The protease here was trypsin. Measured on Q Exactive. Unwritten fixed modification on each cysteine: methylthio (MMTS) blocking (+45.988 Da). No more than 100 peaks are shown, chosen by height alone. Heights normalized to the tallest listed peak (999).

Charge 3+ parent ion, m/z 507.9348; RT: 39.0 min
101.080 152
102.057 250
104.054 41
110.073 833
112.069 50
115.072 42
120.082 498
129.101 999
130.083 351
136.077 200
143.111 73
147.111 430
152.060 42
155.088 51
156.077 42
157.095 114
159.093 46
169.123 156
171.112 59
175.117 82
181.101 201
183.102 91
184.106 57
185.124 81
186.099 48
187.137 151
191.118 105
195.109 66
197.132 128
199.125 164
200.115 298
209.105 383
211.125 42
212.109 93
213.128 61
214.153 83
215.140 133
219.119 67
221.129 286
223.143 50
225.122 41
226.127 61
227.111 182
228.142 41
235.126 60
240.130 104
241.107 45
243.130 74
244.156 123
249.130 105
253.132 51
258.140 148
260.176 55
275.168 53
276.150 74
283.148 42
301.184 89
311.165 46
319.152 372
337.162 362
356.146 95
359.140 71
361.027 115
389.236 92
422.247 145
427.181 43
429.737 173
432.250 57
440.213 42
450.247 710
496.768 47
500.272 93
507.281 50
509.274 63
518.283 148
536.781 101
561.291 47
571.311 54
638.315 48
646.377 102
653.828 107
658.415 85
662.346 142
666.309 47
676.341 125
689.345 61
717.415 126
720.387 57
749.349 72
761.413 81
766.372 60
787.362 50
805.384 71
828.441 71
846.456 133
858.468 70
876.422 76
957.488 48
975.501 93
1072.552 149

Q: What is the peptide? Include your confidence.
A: HAQLPEEAKELEK [0.99]

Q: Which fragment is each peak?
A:
y1-18	129.10
imm. H	110.07
b4	450.25
y1	147.11
b2	209.11
b3-18	319.15
b3	337.16
y9	1072.55
y4	518.28
y7	846.46
y6	717.42
b6	676.34
y5	646.38
y9^2+	536.78
internal PEE	356.15
y4-18	500.27
y8	975.50
y3	389.24
b8	876.42
y7-18	828.44
b7	805.38
y8-18	957.49
internal PEEA	427.18